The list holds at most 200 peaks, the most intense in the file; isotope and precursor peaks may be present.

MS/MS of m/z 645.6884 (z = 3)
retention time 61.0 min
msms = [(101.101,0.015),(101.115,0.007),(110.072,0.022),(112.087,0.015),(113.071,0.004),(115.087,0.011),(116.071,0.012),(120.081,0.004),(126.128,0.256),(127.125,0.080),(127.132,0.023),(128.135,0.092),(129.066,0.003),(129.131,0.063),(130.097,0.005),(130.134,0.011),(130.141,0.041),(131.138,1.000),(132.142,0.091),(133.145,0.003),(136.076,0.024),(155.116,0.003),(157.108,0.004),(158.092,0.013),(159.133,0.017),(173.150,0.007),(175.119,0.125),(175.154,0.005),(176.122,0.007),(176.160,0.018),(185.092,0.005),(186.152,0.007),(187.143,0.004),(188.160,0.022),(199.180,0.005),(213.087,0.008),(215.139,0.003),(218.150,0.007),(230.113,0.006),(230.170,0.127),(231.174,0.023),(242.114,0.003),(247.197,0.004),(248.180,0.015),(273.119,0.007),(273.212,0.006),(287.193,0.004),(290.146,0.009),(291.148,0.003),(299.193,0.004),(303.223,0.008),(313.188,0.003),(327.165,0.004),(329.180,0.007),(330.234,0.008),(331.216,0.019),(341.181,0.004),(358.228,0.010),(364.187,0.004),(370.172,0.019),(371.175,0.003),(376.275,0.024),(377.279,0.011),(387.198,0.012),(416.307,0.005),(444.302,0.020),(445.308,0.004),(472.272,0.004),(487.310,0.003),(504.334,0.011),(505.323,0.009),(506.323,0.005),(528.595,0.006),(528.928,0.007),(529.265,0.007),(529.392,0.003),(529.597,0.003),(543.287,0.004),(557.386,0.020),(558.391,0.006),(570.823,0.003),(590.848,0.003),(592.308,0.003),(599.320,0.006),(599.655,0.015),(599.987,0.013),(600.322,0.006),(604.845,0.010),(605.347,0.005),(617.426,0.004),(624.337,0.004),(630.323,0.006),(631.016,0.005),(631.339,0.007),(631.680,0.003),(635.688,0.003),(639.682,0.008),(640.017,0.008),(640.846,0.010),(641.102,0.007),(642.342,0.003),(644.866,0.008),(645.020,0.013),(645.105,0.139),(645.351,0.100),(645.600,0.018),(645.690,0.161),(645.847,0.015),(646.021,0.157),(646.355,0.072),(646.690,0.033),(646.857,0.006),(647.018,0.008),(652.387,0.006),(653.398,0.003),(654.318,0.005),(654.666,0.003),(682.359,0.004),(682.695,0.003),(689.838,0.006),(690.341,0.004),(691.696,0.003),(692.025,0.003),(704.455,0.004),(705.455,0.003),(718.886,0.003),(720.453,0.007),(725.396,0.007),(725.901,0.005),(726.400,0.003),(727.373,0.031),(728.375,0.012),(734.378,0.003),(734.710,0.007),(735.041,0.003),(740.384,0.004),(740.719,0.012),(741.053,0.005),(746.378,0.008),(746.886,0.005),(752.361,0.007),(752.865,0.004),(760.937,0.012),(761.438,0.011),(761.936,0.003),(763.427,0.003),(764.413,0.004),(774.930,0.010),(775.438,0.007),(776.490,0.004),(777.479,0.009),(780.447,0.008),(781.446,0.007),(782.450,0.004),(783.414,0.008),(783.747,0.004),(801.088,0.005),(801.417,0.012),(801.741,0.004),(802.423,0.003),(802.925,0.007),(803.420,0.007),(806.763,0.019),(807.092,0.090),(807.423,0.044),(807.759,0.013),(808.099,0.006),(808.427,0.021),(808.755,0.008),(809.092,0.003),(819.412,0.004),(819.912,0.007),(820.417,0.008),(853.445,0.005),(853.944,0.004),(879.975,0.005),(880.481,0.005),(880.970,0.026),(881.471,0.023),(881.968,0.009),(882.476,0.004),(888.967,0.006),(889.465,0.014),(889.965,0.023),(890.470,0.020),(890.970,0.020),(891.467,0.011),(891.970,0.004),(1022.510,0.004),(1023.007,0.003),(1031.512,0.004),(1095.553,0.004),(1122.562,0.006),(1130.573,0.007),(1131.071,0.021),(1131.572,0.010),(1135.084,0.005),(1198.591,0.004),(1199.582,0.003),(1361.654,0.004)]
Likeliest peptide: [TMT6plex]-TIIYGSTSRPSGVPDR
Est. probability: 0.99
Mods: a TMT 6/10/11-plex tag on the N-terminus; Calculated mass: 1934.0424 Da; Mass error: +0.5 ppm; Intensity explained: 68%; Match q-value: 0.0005; Precursor neutral mass: 1934.043 Da; Stretches of unproven order: S6-R9
Peaks accounted for: 112.09 [imm. R-17] | 126.13 [tag reporter] | 127.13 [tag reporter] | 127.13 [tag reporter] | 128.14 [tag reporter] | 129.13 [tag reporter] | 130.13 [tag reporter] | 130.14 [tag reporter] | 131.14 [tag reporter] | 132.14 [tag reporter M+1] | 133.15 [tag reporter M+2] | 136.08 [imm. Y] | 157.11 [y1-18] | 158.09 [y1-17] | 175.12 [y1] | 176.12 [y1 M+1] | 230.17 [whole tag] | 231.17 [whole tag M+1] | 242.11 [internal-PSG] | 273.12 [y2-17] | 290.15 [y2] | 291.15 [y2 M+1] | 303.22 [a1] | 331.22 [b1] | 341.18 [internal-PSGV] | 364.19 [y7^2+] | 370.17 [y3-17] | 371.18 [y3-17 M+1] | 387.20 [y3] | 416.31 [a2] | 444.30 [b2] | 445.31 [b2 M+1] | 529.39 [a3] | 543.29 [y5] | 557.39 [b3] | 558.39 [b3 M+1] | 604.85 [b9^2+] | 605.35 [b9^2+ M+1] | 630.32 [y6] | 639.68 [precursor-18^3+] | 640.02 [precursor-18^3+ M+1] | 645.69 [precursor^3+] | 646.02 [precursor^3+ M+1] | 646.36 [precursor^3+ M+2] | 646.69 [precursor^3+ M+3] | 689.84 [y13^2+] | 690.34 [y13^2+ M+1] | 720.45 [b4] | 725.40 [b12^2+] | 725.90 [b12^2+ M+1] | 726.40 [b12^2+ M+2] | 727.37 [y7] | 728.38 [y7 M+1] | 746.38 [y14^2+] | 746.89 [y14^2+ M+1] | 774.93 [b13^2+] | 775.44 [b13^2+ M+1] | 777.48 [b5] | 802.93 [y15^2+] | 803.42 [y15^2+ M+1] | 880.97 [b15^2+] | 881.47 [b15^2+ M+1] | 881.97 [b15^2+ M+2] | 882.48 [b15^2+ M+3] | 1198.59 [y12-17] | 1361.65 [y13-17]

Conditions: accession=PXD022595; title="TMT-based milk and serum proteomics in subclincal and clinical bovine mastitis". The sample analysed here came from Bos taurus. Experimental condition: material: serum. The protein sample was treated with trypsin for digestion. Instrument of acquisition: Q Exactive.